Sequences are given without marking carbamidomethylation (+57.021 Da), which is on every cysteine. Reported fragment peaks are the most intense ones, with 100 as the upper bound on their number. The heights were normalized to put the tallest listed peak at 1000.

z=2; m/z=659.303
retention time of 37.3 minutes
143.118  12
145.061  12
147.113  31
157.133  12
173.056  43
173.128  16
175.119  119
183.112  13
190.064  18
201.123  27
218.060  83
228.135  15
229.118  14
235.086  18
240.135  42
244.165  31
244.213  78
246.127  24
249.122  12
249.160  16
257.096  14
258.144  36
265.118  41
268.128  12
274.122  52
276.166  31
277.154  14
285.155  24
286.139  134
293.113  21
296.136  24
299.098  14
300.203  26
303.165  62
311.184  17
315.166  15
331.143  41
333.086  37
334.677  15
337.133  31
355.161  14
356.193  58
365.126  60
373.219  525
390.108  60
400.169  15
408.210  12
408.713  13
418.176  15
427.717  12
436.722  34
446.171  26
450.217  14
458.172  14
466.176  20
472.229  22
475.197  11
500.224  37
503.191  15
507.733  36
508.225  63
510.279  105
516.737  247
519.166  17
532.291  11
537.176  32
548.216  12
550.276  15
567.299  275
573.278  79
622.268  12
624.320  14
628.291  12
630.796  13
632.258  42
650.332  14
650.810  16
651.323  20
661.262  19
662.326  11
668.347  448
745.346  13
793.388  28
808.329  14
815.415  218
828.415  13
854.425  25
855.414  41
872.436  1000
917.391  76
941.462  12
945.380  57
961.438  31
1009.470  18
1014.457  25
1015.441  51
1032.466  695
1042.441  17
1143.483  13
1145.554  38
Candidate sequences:
1. GDICGFTGHPTR | 99%
PTMs: only the fixed ones | Theoretical neutral mass: 1316.5932 Da | Explained intensity: 82% | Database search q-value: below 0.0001 | Protein match: Lysine--tRNA ligase (EHI_047810, C4M7X2) | Position in protein: 107-118 | Protein's organism: Entamoeba histolytica | Precursor neutral mass: 1316.591 Da | Order not fixed by the main ion series: none
Peak annotations: 175.12 [y1] | 276.17 [y2] | 373.22 [y3] | 510.28 [y4] | 567.30 [y5] | 668.35 [y6] | 334.68 [y6++] | 815.42 [y7] | 408.21 [y7++] | 872.44 [y8] | 436.72 [y8++] | 1032.47 [y9] | 516.74 [y9++] | 1145.55 [y10] | 573.28 [y10++] | 630.80 [y11++] | 173.06 [b2] | 286.14 [b3] | 446.17 [b4] | 503.19 [b5] | 808.33 [b8] | 945.38 [b9] | 1042.44 [b10] | 1143.48 [b11] | 356.19 [y3-NH3] | 550.28 [y5-NH3] | 650.33 [y6-H2O] | 651.32 [y6-NH3] | 854.43 [y8-H2O] | 855.41 [y8-NH3] | 427.72 [y8-H2O++] | 1014.46 [y9-H2O] | 1015.44 [y9-NH3] | 507.73 [y9-H2O++] | 508.23 [y9-NH3++] | 268.13 [b3-H2O] | 145.06 [a2] | 258.14 [a3] | 418.18 [a4] | 475.20 [a5] | 917.39 [a9] | 190.06 [CG-CO internal] | 201.12 [DI-CO internal] | 218.06 [CG internal] | 229.12 [DI internal] | 246.13 [IC-CO internal] | 249.12 [FT internal] | 274.12 [IC internal] | 296.14 [TGH internal] | 331.14 [ICG internal] | 365.13 [CGF internal] | 466.18 [CGFT internal]

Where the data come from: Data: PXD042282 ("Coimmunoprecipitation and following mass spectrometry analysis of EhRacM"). Taxonomy: Entamoeba histolytica HM-1:IMSS. The protein sample was treated with trypsin for digestion. The instrument was Orbitrap Fusion Lumos.